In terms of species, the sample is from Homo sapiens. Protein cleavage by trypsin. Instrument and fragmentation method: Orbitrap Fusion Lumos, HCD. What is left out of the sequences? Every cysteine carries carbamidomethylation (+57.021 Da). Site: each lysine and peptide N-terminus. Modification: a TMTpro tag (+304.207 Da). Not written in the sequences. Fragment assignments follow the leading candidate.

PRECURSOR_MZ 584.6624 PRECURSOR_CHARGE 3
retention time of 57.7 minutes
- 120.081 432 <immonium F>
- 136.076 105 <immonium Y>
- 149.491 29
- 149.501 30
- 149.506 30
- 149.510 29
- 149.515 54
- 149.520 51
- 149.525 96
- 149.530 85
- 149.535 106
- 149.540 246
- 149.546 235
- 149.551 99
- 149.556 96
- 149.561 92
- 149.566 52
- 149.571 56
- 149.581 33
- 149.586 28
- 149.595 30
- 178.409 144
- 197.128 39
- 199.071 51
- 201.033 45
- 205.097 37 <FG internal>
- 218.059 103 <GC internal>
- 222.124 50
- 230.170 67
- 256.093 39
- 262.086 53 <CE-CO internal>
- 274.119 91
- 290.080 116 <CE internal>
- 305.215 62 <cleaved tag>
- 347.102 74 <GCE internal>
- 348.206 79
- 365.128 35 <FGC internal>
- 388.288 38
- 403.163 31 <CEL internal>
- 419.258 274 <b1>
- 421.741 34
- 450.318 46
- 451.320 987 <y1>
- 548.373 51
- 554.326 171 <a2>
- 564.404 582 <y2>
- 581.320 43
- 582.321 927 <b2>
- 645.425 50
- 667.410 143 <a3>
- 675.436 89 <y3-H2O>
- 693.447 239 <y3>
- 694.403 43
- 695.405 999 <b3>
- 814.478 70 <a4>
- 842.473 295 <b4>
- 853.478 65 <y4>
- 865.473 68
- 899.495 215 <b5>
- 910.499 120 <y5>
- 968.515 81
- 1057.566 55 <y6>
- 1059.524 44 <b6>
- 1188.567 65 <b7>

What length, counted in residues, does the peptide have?
The peptide is 9 residues long.

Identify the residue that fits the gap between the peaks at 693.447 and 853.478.
The observed gap, 160.031, agrees with the residue mass of cysteine (C) with carbamidomethylation, 160.031.

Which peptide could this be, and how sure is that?
NYLFGCELK (secure, 99%)